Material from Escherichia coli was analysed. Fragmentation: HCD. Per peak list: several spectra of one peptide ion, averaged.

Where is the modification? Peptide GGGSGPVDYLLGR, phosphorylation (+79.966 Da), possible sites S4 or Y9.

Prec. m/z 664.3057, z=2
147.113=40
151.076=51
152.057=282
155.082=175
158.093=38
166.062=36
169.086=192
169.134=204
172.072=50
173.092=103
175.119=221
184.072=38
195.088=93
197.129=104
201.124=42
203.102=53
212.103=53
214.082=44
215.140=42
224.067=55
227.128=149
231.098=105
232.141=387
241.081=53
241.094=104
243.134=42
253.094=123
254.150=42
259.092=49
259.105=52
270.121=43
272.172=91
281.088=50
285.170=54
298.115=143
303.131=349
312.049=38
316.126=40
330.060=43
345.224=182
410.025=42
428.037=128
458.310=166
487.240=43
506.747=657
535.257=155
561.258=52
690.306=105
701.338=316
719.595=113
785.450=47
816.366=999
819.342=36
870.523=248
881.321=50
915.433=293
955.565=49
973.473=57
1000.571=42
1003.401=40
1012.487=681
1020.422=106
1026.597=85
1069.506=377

What is seen for y8^2 at 506.747, y6 at 816.366 and y8 at 1012.487 fits Y9 and does not fit S4. The site is Y9, and the peptide is written GGGSGPVDY(ph)LLGR.

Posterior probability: 99%
Peak labels: 816.366 y6 | 1012.487 y8 | 506.747 y8^2 | 232.141 y2 | 1069.506 y9 | 701.338 y5 | 915.433 y7 | 175.119 y1 | 169.134 int PV-CO | 345.224 y3 | 155.082 int GP | 458.310 y4 | 535.257 y9^2 | 298.115 b5-H2O | 197.129 int PV | 241.094 b4-H2O | 259.105 b4 | 172.072 b3 | 254.150 int GPV | 316.126 b5 | 158.093 y1-NH3